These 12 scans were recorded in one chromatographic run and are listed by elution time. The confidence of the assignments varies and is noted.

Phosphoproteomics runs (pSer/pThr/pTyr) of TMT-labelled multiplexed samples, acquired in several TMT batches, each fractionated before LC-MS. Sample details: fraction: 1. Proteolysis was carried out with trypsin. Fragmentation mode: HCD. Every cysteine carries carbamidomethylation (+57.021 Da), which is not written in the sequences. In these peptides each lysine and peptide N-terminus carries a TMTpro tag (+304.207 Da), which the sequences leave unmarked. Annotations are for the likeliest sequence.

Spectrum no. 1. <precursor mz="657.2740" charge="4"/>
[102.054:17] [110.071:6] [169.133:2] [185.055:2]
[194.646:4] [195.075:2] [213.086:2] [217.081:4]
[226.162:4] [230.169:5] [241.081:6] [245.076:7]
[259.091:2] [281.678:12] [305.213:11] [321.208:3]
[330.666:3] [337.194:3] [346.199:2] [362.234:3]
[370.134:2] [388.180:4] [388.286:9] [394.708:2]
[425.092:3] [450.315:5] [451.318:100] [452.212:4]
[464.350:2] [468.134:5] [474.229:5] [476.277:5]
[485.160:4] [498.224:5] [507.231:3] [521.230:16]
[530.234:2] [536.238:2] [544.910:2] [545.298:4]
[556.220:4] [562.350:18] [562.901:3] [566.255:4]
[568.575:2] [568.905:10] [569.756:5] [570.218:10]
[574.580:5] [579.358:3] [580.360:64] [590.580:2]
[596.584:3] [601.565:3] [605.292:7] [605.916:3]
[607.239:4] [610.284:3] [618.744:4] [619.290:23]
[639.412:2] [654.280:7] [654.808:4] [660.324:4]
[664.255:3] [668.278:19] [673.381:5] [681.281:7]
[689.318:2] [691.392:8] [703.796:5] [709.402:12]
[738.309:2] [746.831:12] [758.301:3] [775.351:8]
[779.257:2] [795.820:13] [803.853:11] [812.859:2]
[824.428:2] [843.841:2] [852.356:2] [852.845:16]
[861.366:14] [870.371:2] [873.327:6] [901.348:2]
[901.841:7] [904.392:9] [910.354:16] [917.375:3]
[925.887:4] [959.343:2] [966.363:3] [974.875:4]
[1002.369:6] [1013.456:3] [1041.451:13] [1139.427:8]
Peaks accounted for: 102.054 imm(E), 110.071 imm(H), 217.081 int(DE-CO), 226.162 y1++, 241.081 int(EE-H2O), 245.076 int(DE), 259.091 int(EE), 281.678 y2-H2O++, 305.213 intact tag, 346.199 y3-H2O++, 362.234 b1, 451.318 y1, 476.277 b2, 521.230 b7-H3PO4++, 545.298 b3-H3PO4, 562.350 y2-H2O, 569.756 b8-H3PO4++, 570.218 b7++, 580.360 y2, 618.744 b8++, 619.290 b9-H3PO4++, 654.808 b10-H3PO4++, 660.324 b4-H3PO4, 668.278 b9++, 691.392 y3-H2O, 703.796 b10++, 709.402 y3, 738.309 b11-H3PO4++, 758.301 b4, 775.351 b5-H3PO4, 795.820 b12-H3PO4++, 803.853 y11-H2O++, 812.859 y11++, 824.428 y4, 852.845 b13-H3PO4++, 873.327 b5, 904.392 b6-H3PO4, 910.354 b14-H3PO4++, 925.887 y13-H2O++, 959.343 b14++, 974.875 b15-H3PO4++, 1002.369 b6, 1041.451 b7-H3PO4, 1139.427 b7
Possible identities: {"GNS[+79.9663]DDEHPVAS[+79.9663]DNDEEK": 0.99}
Molecular formula: C88[13C]14H160N24[15N]4O48P2 | Calculated monoisotopic mass: 2625.0766 Da | Matched intensity: 70% | Measured neutral mass: 2625.067 Da

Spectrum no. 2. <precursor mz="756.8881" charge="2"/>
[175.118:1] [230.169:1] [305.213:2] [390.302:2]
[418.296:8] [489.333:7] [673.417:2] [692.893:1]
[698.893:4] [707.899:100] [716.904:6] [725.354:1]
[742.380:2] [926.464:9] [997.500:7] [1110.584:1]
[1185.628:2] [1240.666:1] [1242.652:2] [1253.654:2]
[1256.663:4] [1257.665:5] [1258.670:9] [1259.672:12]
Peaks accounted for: 175.118 y1, 305.213 intact tag, 390.302 a1, 418.296 b1, 489.333 b2, 673.417 b4, 707.899 parent-H3PO4++, 742.380 y8-H3PO4, 926.464 y10-H3PO4, 997.500 y11-H3PO4, 1240.666 b11-H3PO4
Possible identities: {"LAPSPGS[+79.9663]GSLSR": 0.25, "LAPSPGSGS[+79.9663]LSR": 0.25, "LAPSPGSGSLS[+79.9663]R": 0.20, "something unlisted": 0.30}
The doubt is over which residue is modified.
Measured neutral mass: 1511.762 Da

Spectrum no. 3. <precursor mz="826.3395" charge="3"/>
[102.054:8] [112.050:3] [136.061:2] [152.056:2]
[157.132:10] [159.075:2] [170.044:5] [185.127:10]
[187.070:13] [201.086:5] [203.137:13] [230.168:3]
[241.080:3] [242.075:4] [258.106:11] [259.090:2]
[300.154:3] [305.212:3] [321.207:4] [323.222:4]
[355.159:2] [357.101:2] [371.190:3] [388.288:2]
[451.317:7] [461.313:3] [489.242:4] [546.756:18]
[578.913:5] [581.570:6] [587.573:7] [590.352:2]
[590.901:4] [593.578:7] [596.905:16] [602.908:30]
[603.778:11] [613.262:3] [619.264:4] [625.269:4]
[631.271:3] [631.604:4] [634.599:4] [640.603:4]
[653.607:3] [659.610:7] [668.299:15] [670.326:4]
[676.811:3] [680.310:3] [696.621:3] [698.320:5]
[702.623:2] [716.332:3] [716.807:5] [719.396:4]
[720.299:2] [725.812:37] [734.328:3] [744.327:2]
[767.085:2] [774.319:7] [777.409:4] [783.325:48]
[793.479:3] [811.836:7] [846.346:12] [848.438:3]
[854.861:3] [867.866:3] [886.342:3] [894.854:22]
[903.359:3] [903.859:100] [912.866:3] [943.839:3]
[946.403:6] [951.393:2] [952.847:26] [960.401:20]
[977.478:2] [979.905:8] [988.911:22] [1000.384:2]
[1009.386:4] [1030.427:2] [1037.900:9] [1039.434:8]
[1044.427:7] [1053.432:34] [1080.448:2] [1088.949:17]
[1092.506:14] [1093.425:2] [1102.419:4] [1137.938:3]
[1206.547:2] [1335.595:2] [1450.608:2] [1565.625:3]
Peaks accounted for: 102.054 imm(E), 159.075 int(GE-CO), 185.127 y2-H2O, 187.070 int(GE), 201.086 int(EA), 203.137 y2, 241.080 int(EE-H2O), 258.106 int(GEA), 259.090 int(EE), 300.154 int(LGE), 305.212 intact tag, 371.190 int(LGEA), 461.313 b1, 489.242 b5++, 546.756 b6++, 590.352 b2, 603.778 b7++, 668.299 b8++, 716.807 b9-H2O++, 719.396 b3, 725.812 b9++, 774.319 b10-H2O++, 783.325 b10++, 811.836 b11++, 846.346 b12-H3PO4++, 848.438 b4, 903.859 b13-H3PO4++, 943.839 b13-H2O++, 952.847 b13++, 960.401 b14-H3PO4++, 977.478 b5, 988.911 b15-H3PO4++, 1000.384 b14-H2O++, 1009.386 b14++, 1037.900 b15++, 1053.432 b16-H3PO4++, 1088.949 b17-H3PO4++, 1092.506 b6, 1102.419 b16++, 1137.938 b17++, 1206.547 b7, 1335.595 b8, 1450.608 b9
Possible identities: {"REEEEDNEDDGS[+79.9663]DLGEALA": 0.99}
Molecular formula: C89[13C]7H151N24[15N]2O48P | Calculated monoisotopic mass: 2476.0087 Da | Matched intensity: 65% | Measured neutral mass: 2475.997 Da

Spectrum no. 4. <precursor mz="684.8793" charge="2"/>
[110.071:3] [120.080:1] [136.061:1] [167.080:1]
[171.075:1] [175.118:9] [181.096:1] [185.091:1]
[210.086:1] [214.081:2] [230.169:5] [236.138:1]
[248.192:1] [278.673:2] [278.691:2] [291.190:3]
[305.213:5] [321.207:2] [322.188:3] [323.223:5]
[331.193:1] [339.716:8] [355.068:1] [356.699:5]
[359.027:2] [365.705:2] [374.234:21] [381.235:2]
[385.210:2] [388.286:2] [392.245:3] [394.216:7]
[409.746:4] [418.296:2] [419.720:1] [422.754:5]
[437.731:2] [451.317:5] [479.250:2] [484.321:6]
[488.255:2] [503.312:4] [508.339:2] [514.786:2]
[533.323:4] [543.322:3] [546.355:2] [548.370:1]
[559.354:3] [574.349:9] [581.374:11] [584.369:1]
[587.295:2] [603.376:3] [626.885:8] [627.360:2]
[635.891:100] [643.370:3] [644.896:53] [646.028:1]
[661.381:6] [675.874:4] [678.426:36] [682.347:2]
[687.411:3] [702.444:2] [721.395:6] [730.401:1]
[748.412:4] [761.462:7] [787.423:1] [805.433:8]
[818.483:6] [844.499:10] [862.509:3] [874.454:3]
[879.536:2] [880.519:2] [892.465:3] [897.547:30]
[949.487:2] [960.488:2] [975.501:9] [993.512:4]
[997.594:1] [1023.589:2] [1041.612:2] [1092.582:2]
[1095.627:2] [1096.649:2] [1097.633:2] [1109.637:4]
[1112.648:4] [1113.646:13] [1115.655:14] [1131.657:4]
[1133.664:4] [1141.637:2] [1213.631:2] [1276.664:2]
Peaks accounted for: 175.118 y1, 305.213 intact tag, 559.354 y5, 584.369 b3-H3PO4, 635.891 parent-H3PO4++, 675.874 parent-H2O++, 682.347 b3, 687.411 y6, 879.536 y8-H2O, 880.519 y8-NH3, 897.547 y8, 997.594 b7-H3PO4
Possible identities: {"S[+79.9663]PLQSVVVR": 0.70, "something unlisted": 0.30}
Measured neutral mass: 1367.744 Da

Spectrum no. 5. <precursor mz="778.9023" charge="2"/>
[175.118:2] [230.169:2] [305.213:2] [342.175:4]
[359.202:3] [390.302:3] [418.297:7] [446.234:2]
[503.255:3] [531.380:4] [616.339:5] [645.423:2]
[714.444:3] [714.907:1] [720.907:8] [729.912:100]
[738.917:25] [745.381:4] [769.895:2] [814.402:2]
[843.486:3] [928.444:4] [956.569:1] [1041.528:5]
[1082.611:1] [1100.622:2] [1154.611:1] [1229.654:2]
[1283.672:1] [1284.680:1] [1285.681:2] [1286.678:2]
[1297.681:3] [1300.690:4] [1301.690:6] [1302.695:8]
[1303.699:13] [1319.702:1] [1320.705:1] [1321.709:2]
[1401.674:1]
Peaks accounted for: 175.118 y1, 305.213 intact tag, 342.175 y3-NH3, 359.202 y3, 390.302 a1, 418.297 b1, 446.234 y4, 503.255 y5, 531.380 b2, 616.339 y6, 645.423 b3, 714.444 b4-H3PO4, 729.912 parent-H3PO4++, 745.381 y7, 769.895 parent-H2O++, 814.402 y8-H3PO4, 843.486 b5-H3PO4, 928.444 y9-H3PO4, 956.569 b6-H3PO4, 1041.528 y10-H3PO4, 1100.622 b8-H3PO4
Possible identities: {"LINS[+79.9663]ELGSPSR": 0.99}
Molecular formula: C57[13C]7H111N16[15N]2O24P | Calculated monoisotopic mass: 1555.7932 Da | Matched intensity: 65% | Measured neutral mass: 1555.790 Da

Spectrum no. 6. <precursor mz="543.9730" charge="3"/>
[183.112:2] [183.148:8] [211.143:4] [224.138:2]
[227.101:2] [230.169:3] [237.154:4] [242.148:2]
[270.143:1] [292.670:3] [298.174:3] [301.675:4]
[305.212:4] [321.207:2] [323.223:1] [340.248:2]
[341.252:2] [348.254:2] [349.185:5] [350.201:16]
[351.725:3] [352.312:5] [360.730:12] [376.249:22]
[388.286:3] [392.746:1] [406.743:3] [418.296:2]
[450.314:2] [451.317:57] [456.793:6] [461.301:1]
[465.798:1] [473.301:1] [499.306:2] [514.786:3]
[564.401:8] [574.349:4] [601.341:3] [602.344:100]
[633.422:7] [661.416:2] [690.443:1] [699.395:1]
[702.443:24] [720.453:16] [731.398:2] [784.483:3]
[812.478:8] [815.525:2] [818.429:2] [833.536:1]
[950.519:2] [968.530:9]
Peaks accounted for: 183.148 int(PL-CO), 211.143 int(PL), 227.101 int(PE), 298.174 int(PLS), 305.212 intact tag, 348.254 a1, 360.730 y4-H3PO4++, 376.249 b1, 451.317 y1, 465.798 y6-H3PO4++, 473.301 b2, 514.786 y6++, 564.401 y2, 574.349 a3, 602.344 b3, 633.422 y3-H3PO4, 699.395 b4, 720.453 y4-H3PO4, 731.398 y3, 784.483 a5, 812.478 b5, 818.429 y4, 833.536 y5-H3PO4, 968.530 b7-H3PO4
Possible identities: {"APEPLSS[+79.9663]LK": 0.98}
Molecular formula: C58[13C]14H123N12[15N]4O23P | Calculated monoisotopic mass: 1628.9036 Da | Matched intensity: 72% | Measured neutral mass: 1628.897 Da

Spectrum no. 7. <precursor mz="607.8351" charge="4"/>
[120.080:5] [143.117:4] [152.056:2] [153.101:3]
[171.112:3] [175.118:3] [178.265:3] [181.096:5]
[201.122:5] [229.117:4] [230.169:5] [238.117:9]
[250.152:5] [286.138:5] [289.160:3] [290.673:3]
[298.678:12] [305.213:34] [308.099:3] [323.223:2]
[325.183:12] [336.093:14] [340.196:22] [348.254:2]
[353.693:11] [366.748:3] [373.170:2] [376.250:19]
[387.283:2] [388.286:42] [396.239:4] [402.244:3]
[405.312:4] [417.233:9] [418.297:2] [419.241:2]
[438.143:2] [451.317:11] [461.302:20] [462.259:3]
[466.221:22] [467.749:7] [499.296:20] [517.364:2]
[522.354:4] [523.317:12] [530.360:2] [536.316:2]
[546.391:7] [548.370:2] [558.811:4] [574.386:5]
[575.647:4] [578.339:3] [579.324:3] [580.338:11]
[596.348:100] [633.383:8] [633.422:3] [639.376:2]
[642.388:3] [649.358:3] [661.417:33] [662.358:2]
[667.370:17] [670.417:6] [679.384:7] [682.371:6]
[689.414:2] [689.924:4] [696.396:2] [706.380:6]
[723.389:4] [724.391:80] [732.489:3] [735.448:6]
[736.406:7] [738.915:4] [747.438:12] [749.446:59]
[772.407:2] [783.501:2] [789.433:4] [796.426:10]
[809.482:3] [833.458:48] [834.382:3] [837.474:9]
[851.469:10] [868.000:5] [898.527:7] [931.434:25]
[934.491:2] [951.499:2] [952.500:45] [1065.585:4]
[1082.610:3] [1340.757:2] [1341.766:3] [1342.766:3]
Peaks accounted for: 120.080 imm(F), 143.117 int(GI-CO), 171.112 int(GI), 175.118 y1, 201.122 int(ID-CO), 229.117 int(ID), 250.152 y5++, 286.138 int(GID), 289.160 y3, 298.678 y6++, 305.213 intact tag, 325.183 int(PIGG), 336.093 int(PGT[+79.9663]), 340.196 y7-H3PO4++, 348.254 a1, 373.170 int(SGID), 376.250 b1, 402.244 y4, 417.233 y9-H3PO4++, 466.221 y9++, 499.296 y5, 523.317 b2, 530.360 int(KP), 546.391 int(IK), 579.324 y6-NH3, 580.338 b3, 596.348 y6, 633.383 y10-H3PO4++, 639.376 a4, 649.358 b4-H2O, 661.417 int(DIK), 667.370 b4, 679.384 y7-H3PO4, 682.371 y10++, 689.924 y11-H3PO4++, 696.396 a5, 706.380 b5-H2O, 724.391 b5, 736.406 y8-H3PO4, 738.915 y11++, 747.438 y12-H3PO4++, 749.446 b9++, 796.426 y12++, 809.482 a6, 833.458 y9-H3PO4, 834.382 y8, 837.474 b6, 868.000 b12-H3PO4++, 931.434 y9, 934.491 b7-H2O, 952.500 b7, 1065.585 b8
Possible identities: {"AFGSGIDIKPGT[+79.9663]PPIGGR": 0.99}
Molecular formula: C94[13C]14H177N24[15N]4O32P | Calculated monoisotopic mass: 2427.3172 Da | Matched intensity: 75% | Measured neutral mass: 2427.311 Da

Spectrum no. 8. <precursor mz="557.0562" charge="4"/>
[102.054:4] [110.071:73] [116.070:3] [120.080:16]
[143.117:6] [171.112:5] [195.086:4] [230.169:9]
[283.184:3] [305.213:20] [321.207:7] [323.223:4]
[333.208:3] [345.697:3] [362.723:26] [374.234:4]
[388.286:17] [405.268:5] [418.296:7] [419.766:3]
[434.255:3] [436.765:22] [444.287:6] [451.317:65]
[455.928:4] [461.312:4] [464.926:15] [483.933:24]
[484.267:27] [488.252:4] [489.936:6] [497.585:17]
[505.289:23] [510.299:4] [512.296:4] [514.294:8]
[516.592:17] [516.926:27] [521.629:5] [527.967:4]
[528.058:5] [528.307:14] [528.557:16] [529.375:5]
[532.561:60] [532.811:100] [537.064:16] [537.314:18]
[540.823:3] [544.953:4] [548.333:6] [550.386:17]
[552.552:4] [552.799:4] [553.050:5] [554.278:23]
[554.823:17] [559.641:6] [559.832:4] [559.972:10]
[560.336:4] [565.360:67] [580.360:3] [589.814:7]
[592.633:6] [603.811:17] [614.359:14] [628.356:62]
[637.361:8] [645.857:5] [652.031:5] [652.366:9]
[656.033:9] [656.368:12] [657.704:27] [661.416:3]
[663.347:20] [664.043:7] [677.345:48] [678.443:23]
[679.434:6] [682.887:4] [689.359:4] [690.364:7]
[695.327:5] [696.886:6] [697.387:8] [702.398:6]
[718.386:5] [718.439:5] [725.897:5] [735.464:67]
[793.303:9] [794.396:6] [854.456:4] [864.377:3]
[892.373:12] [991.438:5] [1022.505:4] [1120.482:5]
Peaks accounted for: 110.071 imm(H), 120.080 imm(F), 143.117 int(IG-CO), 171.112 int(IG), 195.086 int(HG), 283.184 y2++, 305.213 intact tag, 362.723 b4-H3PO4++, 436.765 y5++, 451.317 y1, 461.312 b1, 488.252 b6-NH3++, 497.585 b10+++, 505.289 b7-H3PO4++, 510.299 y6++, 516.592 b11+++, 516.926 b11+++ M+1, 532.561 parent-H3PO4++++, 532.811 parent-H3PO4++++ M+1, 548.333 y2-NH3, 552.552 parent-H2O++++, 552.799 parent-NH3++++, 553.050 parent-NH3++++ M+1, 554.278 b7++, 554.823 b8-H3PO4++, 559.832 y7++, 560.336 y7++ M+1, 565.360 y2, 603.811 b8++, 628.356 b9-H3PO4++, 645.857 y9++, 661.416 y3-NH3, 677.345 b9++, 678.443 y3, 696.886 b10-H3PO4++, 697.387 b10-H3PO4++ M+1, 702.398 y10++, 718.439 y4-NH3, 735.464 y4
Possible identities: {"RPPS[+79.9663]IGDVFHGLNK": 0.98}
Molecular formula: C85[13C]14H160N23[15N]4O28P | Calculated monoisotopic mass: 2224.2015 Da | Matched intensity: 64% | Measured neutral mass: 2224.196 Da

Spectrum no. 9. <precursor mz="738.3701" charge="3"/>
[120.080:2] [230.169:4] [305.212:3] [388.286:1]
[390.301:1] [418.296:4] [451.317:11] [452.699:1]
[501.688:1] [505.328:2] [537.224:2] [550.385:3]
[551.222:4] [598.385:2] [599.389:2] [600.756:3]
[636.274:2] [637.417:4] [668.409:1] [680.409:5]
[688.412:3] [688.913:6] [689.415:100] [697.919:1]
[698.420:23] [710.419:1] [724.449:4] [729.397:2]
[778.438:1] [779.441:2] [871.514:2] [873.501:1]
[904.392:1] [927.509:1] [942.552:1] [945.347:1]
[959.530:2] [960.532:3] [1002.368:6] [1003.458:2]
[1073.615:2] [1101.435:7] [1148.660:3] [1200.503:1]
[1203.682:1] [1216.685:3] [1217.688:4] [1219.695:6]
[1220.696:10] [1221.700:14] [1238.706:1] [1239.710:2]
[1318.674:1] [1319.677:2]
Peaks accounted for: 120.080 imm(F), 305.212 intact tag, 451.317 y1, 550.385 y2, 637.417 y3, 724.449 y4, 871.514 y5, 904.392 b6-H3PO4, 942.552 y6, 945.347 b5, 1002.368 b6, 1003.458 b7-H3PO4, 1101.435 b7, 1200.503 b8
Possible identities: {"NS[+79.9663]EDDGVVAAFSSVK": 0.85, "something unlisted": 0.15}
Molecular formula: C80[13C]14H152N19[15N]4O35P | Calculated monoisotopic mass: 2212.0910 Da | Matched intensity: 17% | Measured neutral mass: 2212.088 Da

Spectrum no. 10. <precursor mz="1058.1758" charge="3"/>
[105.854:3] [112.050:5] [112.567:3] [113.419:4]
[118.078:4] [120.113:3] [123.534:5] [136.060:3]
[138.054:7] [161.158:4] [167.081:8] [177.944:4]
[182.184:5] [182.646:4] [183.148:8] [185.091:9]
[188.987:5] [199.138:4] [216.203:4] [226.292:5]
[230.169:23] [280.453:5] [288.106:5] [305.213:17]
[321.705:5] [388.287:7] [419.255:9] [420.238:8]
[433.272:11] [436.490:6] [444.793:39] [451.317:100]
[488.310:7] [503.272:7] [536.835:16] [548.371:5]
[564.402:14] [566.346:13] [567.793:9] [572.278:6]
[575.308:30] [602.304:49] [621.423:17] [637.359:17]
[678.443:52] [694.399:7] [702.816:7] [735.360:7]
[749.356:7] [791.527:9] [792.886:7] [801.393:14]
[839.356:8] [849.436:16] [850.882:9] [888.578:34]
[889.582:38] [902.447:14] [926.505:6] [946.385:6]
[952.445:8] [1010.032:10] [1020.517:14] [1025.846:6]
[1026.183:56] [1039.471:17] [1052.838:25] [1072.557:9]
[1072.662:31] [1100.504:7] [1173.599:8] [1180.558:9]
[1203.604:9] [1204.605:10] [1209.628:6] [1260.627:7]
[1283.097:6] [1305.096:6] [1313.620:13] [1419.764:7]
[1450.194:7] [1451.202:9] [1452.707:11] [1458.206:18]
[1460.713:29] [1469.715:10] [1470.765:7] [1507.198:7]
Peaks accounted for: 305.213 intact tag, 419.255 b1, 444.793 y6++, 451.317 y1, 488.310 y7++, 536.835 y8++, 564.402 y2, 575.308 b3-H3PO4, 621.423 y3, 678.443 y4, 791.527 y5, 839.356 b5-H2O, 888.578 y6, 889.582 y6 M+1, 952.445 b6-H2O, 1039.471 b7-H3PO4, 1072.662 y8
Possible identities: {"NSS[+79.9663]PSIS[+79.9663]PNTSFASDGSPSPLGGIK": 0.45, "NSS[+79.9663]PS[+79.9663]ISPNTSFASDGSPSPLGGIK": 0.25, "NS[+79.9663]SPSIS[+79.9663]PNTSFASDGSPSPLGGIK": 0.10, "NS[+79.9663]SPS[+79.9663]ISPNTSFASDGSPSPLGGIK": 0.05, "something unlisted": 0.15}
The doubt is over which residue is modified.
Measured neutral mass: 3171.506 Da

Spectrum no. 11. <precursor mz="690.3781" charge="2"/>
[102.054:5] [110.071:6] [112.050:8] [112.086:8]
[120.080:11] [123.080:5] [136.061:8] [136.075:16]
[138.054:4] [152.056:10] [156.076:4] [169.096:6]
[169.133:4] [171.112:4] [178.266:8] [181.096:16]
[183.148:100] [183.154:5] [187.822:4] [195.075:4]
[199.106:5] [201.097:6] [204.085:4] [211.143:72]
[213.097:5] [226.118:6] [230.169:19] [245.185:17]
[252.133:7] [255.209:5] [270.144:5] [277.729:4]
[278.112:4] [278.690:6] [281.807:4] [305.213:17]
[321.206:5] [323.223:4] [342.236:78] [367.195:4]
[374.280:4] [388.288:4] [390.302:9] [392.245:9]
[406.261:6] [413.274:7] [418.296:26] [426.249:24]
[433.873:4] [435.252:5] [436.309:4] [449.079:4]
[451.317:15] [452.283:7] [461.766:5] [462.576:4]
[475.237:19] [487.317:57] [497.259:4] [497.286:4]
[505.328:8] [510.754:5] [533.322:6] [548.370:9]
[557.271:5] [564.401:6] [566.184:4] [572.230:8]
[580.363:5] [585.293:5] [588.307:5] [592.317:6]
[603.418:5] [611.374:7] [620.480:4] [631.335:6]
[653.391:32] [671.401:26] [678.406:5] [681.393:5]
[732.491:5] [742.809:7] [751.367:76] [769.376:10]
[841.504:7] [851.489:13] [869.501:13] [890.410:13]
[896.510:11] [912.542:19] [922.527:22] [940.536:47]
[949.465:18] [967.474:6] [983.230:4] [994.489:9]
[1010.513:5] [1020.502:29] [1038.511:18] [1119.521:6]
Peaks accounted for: 245.185 y2, 252.133 int(PTA-H2O), 270.144 int(PTA), 305.213 intact tag, 342.236 y3, 367.195 int(PTAP), 390.302 a1, 413.274 y4, 418.296 b1, 487.317 b2-H3PO4, 585.293 b2, 611.374 y6, 671.401 b4-H3PO4, 751.367 b4-H2O, 769.376 b4, 869.501 b6-H3PO4, 940.536 b7-H3PO4, 949.465 b6-H2O, 967.474 b6, 1010.513 a7, 1020.502 b7-H2O, 1038.511 b7
Possible identities: {"LS[+79.9663]PSPTAPIL": 0.95}
Molecular formula: C54[13C]7H104N11[15N]2O20P | Calculated monoisotopic mass: 1378.7434 Da | Matched intensity: 40% | Measured neutral mass: 1378.742 Da

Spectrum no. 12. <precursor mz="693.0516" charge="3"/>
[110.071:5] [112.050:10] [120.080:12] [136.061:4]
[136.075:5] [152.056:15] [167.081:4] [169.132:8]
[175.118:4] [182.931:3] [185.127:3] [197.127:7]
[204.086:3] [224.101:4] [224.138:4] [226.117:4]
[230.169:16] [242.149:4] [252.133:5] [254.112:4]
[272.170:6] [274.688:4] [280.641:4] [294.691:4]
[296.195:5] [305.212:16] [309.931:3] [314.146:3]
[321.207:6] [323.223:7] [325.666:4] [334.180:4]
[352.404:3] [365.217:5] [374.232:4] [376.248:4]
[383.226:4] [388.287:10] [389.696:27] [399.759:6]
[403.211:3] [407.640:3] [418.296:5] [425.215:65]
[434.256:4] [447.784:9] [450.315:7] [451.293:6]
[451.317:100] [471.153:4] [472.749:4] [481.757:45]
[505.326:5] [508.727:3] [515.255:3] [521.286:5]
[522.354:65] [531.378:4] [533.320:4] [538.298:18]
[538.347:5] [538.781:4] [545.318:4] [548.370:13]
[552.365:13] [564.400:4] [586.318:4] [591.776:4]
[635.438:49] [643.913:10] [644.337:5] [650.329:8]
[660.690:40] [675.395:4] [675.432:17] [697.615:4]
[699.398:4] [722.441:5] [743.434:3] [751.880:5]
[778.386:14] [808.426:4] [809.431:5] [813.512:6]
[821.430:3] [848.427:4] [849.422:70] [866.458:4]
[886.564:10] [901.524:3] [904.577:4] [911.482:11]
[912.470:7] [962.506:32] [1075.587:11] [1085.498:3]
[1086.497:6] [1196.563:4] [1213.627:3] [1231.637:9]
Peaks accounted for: 305.212 intact tag, 451.317 y1, 505.326 y2-NH3, 521.286 b2, 522.354 y2, 635.438 y3, 650.329 b3, 778.386 b4, 821.430 a5, 849.422 b5, 904.577 y6-H3PO4, 962.506 b6, 1075.587 b7, 1231.637 b9-H3PO4
Possible identities: {"TDEQALLS[+79.9663]SILAK": 0.65, "TDEQALLSS[+79.9663]ILAK": 0.30}
The doubt is over which residue is modified.
Measured neutral mass: 2076.133 Da